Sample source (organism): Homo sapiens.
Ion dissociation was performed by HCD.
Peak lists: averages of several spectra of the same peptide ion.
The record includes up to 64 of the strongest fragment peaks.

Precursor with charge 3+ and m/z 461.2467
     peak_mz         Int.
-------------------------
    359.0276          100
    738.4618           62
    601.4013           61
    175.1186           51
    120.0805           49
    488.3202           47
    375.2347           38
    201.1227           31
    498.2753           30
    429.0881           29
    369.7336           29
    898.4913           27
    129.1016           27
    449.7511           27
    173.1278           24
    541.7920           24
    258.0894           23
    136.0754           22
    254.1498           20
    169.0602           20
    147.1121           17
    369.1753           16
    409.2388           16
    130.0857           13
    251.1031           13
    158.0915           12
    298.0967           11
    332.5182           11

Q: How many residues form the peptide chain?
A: Length: 12 residues.

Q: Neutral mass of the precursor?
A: From (m/z − 1.00728) × 3 we get 1380.718 Da.

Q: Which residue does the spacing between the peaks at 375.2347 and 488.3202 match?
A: That is a gap of 113.0855, so it matches leucine or isoleucine (L/I) (residue mass 113.0841).

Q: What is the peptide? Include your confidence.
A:
1. EGLSPC[Carbamidomethyl]HLLTVR (prob. 99%)

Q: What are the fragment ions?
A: 158.0915 y1-NH3, 169.0602 b2-H2O, 173.1278 int. LS-CO, 175.1186 y1, 201.1227 int. LS, 258.0894 int. PC[Carbamidomethyl], 298.0967 int. C[Carbamidomethyl]H, 369.1753 b4-H2O, 369.7336 y6^2, 375.2347 y3, 449.7511 y7^2, 488.3202 y4, 498.2753 y8^2, 541.7920 y9^2, 601.4013 y5, 738.4618 y6, 898.4913 y7

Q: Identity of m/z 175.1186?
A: m/z 175.1186, ion y1, the last residue (R), charge 1+.

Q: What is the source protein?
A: Cytosolic phospholipase A2 epsilon (PLA2G4E, Q3MJ16), residues 62 to 73.